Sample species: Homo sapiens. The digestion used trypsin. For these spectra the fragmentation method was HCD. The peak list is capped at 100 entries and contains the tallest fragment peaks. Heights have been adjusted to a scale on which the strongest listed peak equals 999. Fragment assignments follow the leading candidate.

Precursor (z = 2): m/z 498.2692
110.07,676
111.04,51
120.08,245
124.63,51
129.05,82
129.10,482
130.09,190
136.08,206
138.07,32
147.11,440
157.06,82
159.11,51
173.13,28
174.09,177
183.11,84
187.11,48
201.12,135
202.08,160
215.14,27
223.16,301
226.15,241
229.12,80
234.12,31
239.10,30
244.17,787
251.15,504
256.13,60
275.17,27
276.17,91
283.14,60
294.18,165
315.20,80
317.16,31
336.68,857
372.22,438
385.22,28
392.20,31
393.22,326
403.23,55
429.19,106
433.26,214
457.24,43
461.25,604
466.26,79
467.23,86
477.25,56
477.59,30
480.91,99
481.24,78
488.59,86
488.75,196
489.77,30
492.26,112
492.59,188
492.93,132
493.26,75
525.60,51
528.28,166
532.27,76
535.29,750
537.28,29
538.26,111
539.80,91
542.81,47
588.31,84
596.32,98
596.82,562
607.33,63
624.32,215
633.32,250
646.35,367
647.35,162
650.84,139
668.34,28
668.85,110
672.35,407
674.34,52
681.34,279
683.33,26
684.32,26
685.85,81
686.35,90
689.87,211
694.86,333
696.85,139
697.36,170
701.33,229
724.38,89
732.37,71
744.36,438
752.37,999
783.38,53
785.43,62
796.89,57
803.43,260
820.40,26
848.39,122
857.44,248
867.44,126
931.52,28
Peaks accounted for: {"147.11": "y1 +K", "244.17": "y2 +P", "315.20": "y3 +A", "372.22": "y4 +G", "535.29": "y5 +Y", "672.35": "y6 +H", "336.68": "y6++", "785.43": "y7 +I", "393.22": "y7++", "461.25": "b4", "624.32": "b5 +Y", "681.34": "b6 +G", "752.37": "b7 +A", "129.10": "y1-H2O", "130.09": "y1-NH3", "226.15": "y2-H2O", "183.11": "a2", "433.26": "a4", "596.32": "a5", "724.38": "a7", "223.16": "IH-CO internal", "251.15": "IH internal", "429.19": "HYGA internal", "110.07": "imm H", "136.08": "imm Y"}
Best candidate: [Gln->pyro-Glu]-QVIHYGAPK
Reliability: 0.99
Chemical formula: C47H70N12O12
Monoisotopic mass: 994.5236 Da
Backbone bonds with an ion: 7 of 8
Protein match: Bifunctional 3'-5' exonuclease/ATP-dependent helicase WRN (WRN, Q14191)
Location: 835-843
Species: Homo sapiens
Observed mass: 994.524 Da
Order not shown by the fragments: Q1-V2